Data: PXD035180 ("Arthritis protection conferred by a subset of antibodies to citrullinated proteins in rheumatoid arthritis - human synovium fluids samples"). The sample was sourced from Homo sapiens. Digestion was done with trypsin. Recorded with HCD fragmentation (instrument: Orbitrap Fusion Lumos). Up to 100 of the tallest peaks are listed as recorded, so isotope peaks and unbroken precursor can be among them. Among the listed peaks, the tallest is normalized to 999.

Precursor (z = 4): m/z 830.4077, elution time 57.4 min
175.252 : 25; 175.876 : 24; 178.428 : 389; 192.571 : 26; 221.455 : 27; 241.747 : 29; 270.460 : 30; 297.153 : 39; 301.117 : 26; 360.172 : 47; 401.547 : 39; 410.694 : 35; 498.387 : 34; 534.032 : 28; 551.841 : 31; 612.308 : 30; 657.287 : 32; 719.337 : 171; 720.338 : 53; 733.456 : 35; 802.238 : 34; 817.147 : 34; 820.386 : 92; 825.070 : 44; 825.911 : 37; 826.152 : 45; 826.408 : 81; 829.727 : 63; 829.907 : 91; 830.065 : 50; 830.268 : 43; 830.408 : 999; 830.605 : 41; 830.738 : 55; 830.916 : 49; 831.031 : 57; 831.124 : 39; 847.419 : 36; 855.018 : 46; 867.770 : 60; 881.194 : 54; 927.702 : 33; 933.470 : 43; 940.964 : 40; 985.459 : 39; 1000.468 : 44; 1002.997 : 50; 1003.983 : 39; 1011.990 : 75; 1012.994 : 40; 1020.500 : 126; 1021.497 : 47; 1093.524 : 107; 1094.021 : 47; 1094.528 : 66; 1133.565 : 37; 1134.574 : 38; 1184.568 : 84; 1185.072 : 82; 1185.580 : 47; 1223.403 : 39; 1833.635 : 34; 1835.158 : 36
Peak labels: 360.172 -> y5^2; 410.694 -> y6^2; 719.337 -> y5; 720.338 -> y5+i; 820.386 -> y6; 825.911 -> precursor-H2O^4; 826.152 -> precursor-NH3^4; 826.408 -> precursor-NH3^4+i; 830.408 -> precursor^4; 933.470 -> y7; 1011.990 -> b20^2; 1020.500 -> y8; 1021.497 -> y8+i; 1093.524 -> b21^2; 1094.021 -> b21^2+i; 1094.528 -> b21^2+2i; 1184.568 -> b23-H2O^2; 1185.072 -> b23-H2O^2+i; 1185.580 -> b23-H2O^2+2i
Sequence: AGVETTTPSKQSNNKYAASSYLSLTPEQW[+31.9898]K, 0.35
Measured neutral mass: 3317.602 Da